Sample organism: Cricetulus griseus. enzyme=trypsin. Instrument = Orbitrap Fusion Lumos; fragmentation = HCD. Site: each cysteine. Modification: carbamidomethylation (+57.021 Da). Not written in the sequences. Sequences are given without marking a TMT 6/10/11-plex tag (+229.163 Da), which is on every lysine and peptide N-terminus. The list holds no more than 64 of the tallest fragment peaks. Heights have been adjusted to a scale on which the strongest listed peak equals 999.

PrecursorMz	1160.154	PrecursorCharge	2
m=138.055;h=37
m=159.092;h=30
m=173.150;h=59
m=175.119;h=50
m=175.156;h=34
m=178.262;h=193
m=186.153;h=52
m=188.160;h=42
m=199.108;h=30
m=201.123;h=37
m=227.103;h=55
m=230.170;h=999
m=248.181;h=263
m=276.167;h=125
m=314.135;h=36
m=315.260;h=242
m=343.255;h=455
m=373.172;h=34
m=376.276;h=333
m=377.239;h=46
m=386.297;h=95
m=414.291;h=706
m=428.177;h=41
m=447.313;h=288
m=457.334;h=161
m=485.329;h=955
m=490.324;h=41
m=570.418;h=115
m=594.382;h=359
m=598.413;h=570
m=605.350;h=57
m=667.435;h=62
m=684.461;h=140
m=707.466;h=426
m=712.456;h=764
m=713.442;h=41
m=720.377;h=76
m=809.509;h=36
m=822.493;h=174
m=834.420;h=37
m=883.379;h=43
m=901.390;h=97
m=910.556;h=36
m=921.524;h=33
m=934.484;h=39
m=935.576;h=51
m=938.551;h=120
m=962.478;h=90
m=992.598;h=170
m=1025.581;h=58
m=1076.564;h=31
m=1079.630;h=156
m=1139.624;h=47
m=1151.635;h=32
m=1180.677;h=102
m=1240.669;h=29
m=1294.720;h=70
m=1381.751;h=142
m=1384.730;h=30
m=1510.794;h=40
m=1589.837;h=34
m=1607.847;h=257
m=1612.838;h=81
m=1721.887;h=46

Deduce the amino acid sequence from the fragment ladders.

The precursor at m/z 1160.154, charge 2+, has a neutral mass of 2318.293 Da.

The y series is read from the C-terminus and starts from water plus a proton (19.018):
y1 376.276: +357.258 = K(+229.16)
y2 447.313: +71.037 = A
y3 594.382: +147.069 = F
y4 707.466: +113.084 = L/I
y5 822.493: +115.027 = D
y6 935.576: +113.083 = L/I
y7 992.598: +57.022 = G
y8 1079.630: +87.032 = S
y9 1180.677: +101.047 = T
y10 1294.720: +114.043 = N
y11 1381.751: +87.031 = S
y12 1510.794: +129.043 = E
y13 1607.847: +97.053 = P
y14 1721.887: +114.040 = N
What remains between the final y ion and the whole peptide (MH+)? 597.41 = an unassigned stretch

b series read N-terminus first; origin at a proton (1.007):
b1 343.255: +342.248 = L/I with the terminal +229.16
b2 414.291: +71.036 = A
b3 485.329: +71.038 = A
b4 598.413: +113.084 = L/I
b5 712.456: +114.043 = N
b6 809.509: +97.053 = P
b7 938.551: +129.042 = E
b8 1025.581: +87.030 = S
b9 1139.624: +114.043 = N
b10 1240.669: +101.045 = T
b12 1384.730: +144.061 = a gap consistent with G + S
b14 1612.838: +228.108 = a gap consistent with D + L/I, or E + V, or M + P

For the matched peptide, LAALNPESNTSGLDIFAK, the calculated mass is 2318.289 Da. The mass differences alone cannot distinguish L from I.

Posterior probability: 0.99
Matched peaks: 199.11 -> internal PE-CO; 227.10 -> internal PE; 230.17 -> cleaved tag; 314.14 -> internal PES; 315.26 -> a1; 343.26 -> b1; 373.17 -> internal SGLD; 376.28 -> y1; 386.30 -> a2; 414.29 -> b2; 428.18 -> internal NPES; 447.31 -> y2; 457.33 -> a3; 485.33 -> b3; 570.42 -> a4; 594.38 -> y3; 598.41 -> b4; 684.46 -> a5; 707.47 -> y4; 712.46 -> b5; 809.51 -> b6; 822.49 -> y5; 910.56 -> a7; 921.52 -> b7-NH3; 935.58 -> y6; 938.55 -> b7; 992.60 -> y7; 1025.58 -> b8; 1079.63 -> y8; 1139.62 -> b9; 1151.64 -> precursor-NH3++; 1180.68 -> y9; 1240.67 -> b10; 1294.72 -> y10; 1381.75 -> y11; 1384.73 -> b12; 1510.79 -> y12; 1589.84 -> y13-H2O; 1607.85 -> y13; 1612.84 -> b14; 1721.89 -> y14